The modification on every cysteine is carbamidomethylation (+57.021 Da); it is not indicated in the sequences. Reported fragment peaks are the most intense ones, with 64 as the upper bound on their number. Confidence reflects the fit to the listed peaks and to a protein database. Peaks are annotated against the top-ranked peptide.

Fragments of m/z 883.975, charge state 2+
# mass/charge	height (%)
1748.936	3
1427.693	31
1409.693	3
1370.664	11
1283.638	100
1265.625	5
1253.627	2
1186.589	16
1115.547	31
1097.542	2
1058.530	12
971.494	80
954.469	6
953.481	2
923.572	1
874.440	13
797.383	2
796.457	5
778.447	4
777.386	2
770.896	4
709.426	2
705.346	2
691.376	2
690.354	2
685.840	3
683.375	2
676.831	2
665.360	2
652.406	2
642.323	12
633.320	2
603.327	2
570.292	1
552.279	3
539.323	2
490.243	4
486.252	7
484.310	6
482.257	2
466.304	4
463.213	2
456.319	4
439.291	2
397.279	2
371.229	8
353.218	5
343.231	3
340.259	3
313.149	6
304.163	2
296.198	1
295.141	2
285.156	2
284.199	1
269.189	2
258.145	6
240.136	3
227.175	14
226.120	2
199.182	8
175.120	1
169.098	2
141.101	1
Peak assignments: 175.12 [y(1)], 304.16 [y(2)], 490.24 [y(3)], 603.33 [y(4)], 690.35 [y(5)], 777.39 [y(6)], 874.44 [y(7)], 971.49 [y(8)], 486.25 [y(8)^2], 1058.53 [y(9)], 1115.55 [y(10)], 1186.59 [y(11)], 1283.64 [y(12)], 642.32 [y(12)^2], 1370.66 [y(13)], 685.84 [y(13)^2], 1427.69 [y(14)], 770.90 [y(15)^2], 227.18 [b(2)], 340.26 [b(3)], 397.28 [b(4)], 484.31 [b(5)], 652.41 [b(7)], 709.43 [b(8)], 796.46 [b(9)], 953.48 [y(8)-18], 954.47 [y(8)-17], 1097.54 [y(10)-18], 1265.63 [y(12)-18], 633.32 [y(12)-18^2], 676.83 [y(13)-18^2], 1409.69 [y(14)-18], 705.35 [y(14)-18^2], 466.30 [b(5)-18], 778.45 [b(9)-18], 199.18 [a(2)], 456.32 [a(5)], 141.10 [int PA-28], 169.10 [int PA], 226.12 [int PAG], 240.14 [int LGS-18], 258.15 [int LGS], 284.20 [int LLG], 313.15 [int GSPA], 371.23 [int LLGS]
Interpretation: LLLGSPAGSPPSSLWER
Confidence in the match: 99%
PTMs: none; Cleavages seen: 15 of 16; Precursor neutral mass: 1765.935 Da; Order not fixed by the main ion series: none

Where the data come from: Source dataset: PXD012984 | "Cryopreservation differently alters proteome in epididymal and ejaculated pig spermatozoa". Sample source (organism): Sus scrofa domesticus. Experimental condition: material: spermatozoa. Cleaved with trypsin. Mass spectrometer used: TripleTOF 5600.